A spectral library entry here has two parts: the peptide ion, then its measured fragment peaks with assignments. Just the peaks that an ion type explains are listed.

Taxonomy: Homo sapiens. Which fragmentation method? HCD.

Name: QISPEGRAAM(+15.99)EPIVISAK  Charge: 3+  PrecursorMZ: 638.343
> 101.071,10 a1
> 129.102,6 y1-H2O
> 147.113,18 y1
> 214.154,80 a2
> 218.150,12 y2
> 224.139,13 b2-H2O
> 225.123,11 b2-NH3
> 242.150,28 b2
> 305.182,20 y3
> 311.171,9 b3-H2O
> 312.157,12 b3-NH3
> 364.242,8 y7++
> 418.269,12 y4
> 517.338,10 y5
> 528.951,28 y15+++
> 632.339,57 p-H2O+++
> 679.884,8 y13++
> 727.474,22 y7
> 735.392,5 y14-H2O++
> 744.412,14 y14++
> 760.927,17 y15-CH4SO++
> 792.924,55 y15++
> 804.442,17 y16-CH4SO++
> 836.440,100 y16++
> 856.520,5 y8
Assignment confidence: 99%

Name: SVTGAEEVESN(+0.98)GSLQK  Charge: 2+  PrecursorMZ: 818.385
> 129.103,12 y1-H2O
> 130.086,8 y1-NH3
> 147.113,14 y1
> 159.076,22 TG internal
> 159.113,71 a2
> 187.108,56 b2
> 201.085,10 AE internal
> 201.123,7 VT internal
> 230.113,24 TGA internal
> 257.161,8 y2-H2O
> 258.143,10 y2-NH3
> 259.093,7 EE internal
> 275.171,14 y2
> 288.155,15 b3
> 327.166,25 b4-H2O
> 330.129,7 AEE internal
> 359.155,20 TGAE internal
> 387.151,8 GAEE internal
> 398.204,23 b5-H2O
> 416.214,10 b5
> 475.287,11 y4
> 527.246,14 b6-H2O
> 532.308,46 y5
> 545.254,8 b6
> 647.336,48 y6
> 656.290,16 b7-H2O
> 674.297,7 b7
> 716.334,13 y14-H2O++
> 734.367,75 y7
> 809.389,7 p-H2O++
> 845.401,21 y8-H2O
> 863.409,100 y8
> 962.478,81 y9
> 1073.510,14 y10-H2O
> 1091.520,66 y10
> 1202.547,14 y11-H2O
> 1220.563,68 y11
> 1291.608,21 y12
> 1348.621,38 y13
> 1449.667,33 y14
Assignment confidence: 99%

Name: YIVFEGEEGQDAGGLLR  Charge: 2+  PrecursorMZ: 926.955
> 101.071,17 imm. Q
> 120.081,92 imm. F
> 136.075,85 imm. Y
> 158.091,17 y1-NH3
> 175.118,52 y1
> 249.159,93 a2
> 277.154,100 b2
> 376.222,23 b3
> 515.328,14 y5
> 586.370,35 y6
> 701.387,18 y7
> 886.470,38 y9
> 1015.517,32 y10
> 1201.577,66 y12
> 1330.620,32 y13
> 1477.685,37 y14
Assignment confidence: 99%